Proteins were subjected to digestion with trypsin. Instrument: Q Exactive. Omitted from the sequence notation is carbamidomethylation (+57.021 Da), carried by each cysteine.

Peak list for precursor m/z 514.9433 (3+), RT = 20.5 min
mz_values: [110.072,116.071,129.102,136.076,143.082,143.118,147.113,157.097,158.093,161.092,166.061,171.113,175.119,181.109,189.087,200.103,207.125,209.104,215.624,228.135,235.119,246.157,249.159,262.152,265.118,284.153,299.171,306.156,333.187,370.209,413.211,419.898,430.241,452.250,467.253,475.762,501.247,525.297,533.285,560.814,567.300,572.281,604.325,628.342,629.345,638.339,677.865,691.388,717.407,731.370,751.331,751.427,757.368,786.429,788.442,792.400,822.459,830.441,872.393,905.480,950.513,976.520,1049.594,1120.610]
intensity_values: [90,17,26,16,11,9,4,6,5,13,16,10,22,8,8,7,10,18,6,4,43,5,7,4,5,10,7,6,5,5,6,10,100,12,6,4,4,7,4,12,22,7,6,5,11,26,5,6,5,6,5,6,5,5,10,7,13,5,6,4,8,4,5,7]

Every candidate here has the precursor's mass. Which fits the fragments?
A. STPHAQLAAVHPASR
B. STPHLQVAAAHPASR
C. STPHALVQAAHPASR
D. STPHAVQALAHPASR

(D)

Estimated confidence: firm, 99%
Peaks accounted for:
175.12 → y1
262.15 → y2
333.19 → y3
430.24 → y4
215.62 → y4++
567.30 → y5
284.15 → y5++
638.34 → y6
751.43 → y7
822.46 → y8
950.51 → y9
475.76 → y9++
1049.59 → y10
525.30 → y10++
560.81 → y11++
629.35 → y12++
419.90 → y12+++
677.87 → y13++
452.25 → y13+++
189.09 → b2
792.40 → b8
905.48 → b9
976.52 → b10
158.09 → y1-NH3
413.21 → y4-NH3
467.25 → y9-NH3++
161.09 → a2
143.12 → internal-AV-CO
171.11 → internal-AV
181.11 → internal-HA-CO
200.10 → internal-QA
207.13 → internal-PH-CO
209.10 → internal-HA
228.14 → internal-VQ
235.12 → internal-PH
299.17 → internal-AVQ
306.16 → internal-PHA
370.21 → internal-AVQA
533.29 → internal-PHAVQ
604.33 → internal-PHAVQA
110.07 → Imm-H